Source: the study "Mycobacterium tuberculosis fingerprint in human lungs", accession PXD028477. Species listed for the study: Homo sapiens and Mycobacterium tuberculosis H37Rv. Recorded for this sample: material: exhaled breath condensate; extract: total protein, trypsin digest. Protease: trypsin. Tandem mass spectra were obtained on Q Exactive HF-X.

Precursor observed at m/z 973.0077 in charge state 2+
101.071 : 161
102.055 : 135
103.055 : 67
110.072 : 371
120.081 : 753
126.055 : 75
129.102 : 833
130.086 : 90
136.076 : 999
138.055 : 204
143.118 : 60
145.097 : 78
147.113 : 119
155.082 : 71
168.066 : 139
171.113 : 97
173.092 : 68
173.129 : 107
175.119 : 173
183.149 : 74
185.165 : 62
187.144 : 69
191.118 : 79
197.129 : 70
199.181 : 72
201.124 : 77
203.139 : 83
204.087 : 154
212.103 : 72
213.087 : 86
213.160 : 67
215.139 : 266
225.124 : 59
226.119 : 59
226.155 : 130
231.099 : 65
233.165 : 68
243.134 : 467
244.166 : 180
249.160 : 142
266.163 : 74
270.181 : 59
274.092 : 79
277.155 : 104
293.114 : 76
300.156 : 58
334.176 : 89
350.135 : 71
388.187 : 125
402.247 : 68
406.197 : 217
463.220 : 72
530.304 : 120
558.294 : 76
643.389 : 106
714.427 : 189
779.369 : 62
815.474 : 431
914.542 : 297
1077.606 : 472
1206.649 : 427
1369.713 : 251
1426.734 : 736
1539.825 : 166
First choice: ELYLGYEYVTALQNLR
Chance of being right: 0.99
Elemental formula: C90H137N21O27; Calculated mass: 1943.9993 Da; Intensity explained: 62%; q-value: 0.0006; Protein match: Serotransferrin (TF, Q29443); Protein's organism: Bos taurus; Measured neutral mass: 1944.001 Da
Fragment annotation: 136.08 = immonium Y, 1426.73 = y12, 1077.61 = y9, 243.13 = b2, 815.47 = y7, 1206.65 = y10, 914.54 = y8, 215.14 = a2, 1369.71 = y11, 406.20 = b3, 714.43 = y6, 175.12 = y1, 1539.83 = y13, 101.07 = immonium Q, 249.16 = int(LY-28), 102.06 = a1, 388.19 = b3-18, 530.30 = y4, 173.13 = int(VT-28), 643.39 = y5, 277.16 = int(LY), 171.11 = int(LG), 334.18 = int(YLG), 145.10 = int(TA-28), 201.12 = int(VT), 558.29 = b5-18, 293.11 = int(YE), 463.22 = int(LGYE), 155.08 = int(TA-18), 350.14 = int(GYE), 173.09 = int(TA), 402.25 = y3, 143.12 = int(LG-28), 225.12 = b2-18